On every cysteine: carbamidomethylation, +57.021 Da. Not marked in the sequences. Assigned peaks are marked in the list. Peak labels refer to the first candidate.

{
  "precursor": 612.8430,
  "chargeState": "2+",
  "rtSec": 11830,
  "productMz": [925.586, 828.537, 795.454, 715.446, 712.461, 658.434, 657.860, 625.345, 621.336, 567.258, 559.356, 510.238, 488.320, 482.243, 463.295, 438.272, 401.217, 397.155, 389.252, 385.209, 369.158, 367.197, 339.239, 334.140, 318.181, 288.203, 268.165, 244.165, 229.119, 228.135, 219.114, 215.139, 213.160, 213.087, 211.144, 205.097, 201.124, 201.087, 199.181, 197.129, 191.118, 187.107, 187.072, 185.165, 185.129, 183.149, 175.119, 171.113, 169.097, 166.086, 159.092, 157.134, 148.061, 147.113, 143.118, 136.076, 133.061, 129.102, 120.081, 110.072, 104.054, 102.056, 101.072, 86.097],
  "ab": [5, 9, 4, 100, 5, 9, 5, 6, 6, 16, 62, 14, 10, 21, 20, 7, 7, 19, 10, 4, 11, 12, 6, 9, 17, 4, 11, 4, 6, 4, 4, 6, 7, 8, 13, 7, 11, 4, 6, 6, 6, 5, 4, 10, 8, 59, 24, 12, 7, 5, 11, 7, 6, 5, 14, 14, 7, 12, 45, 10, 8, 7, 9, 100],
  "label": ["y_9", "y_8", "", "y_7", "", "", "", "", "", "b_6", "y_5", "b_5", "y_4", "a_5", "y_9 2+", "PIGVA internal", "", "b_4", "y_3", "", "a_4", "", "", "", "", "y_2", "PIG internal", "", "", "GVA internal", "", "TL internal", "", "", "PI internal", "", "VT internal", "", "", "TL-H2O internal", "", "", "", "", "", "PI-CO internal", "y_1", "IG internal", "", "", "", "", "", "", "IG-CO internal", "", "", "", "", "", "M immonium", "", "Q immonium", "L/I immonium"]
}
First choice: [Gln->pyro-Glu]-QGMPIGVAVTLR, 0.99
PTMs: cyclisation to pyroglutamate on the N-terminus
Elemental formula: C54H93N15O15S
Calculated monoisotopic mass: 1223.6696 Da
Share of listed intensity explained: 66%
Bond coverage: 9 of 11
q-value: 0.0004
Order not shown by the fragments: Q1-M3

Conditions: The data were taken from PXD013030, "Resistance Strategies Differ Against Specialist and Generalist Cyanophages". Recorded for this sample: organism: Synechococcus; treatment: cyanophage infection. Peptides were generated by digestion with trypsin. Note that the data were acquired on Q Exactive with HCD fragmentation.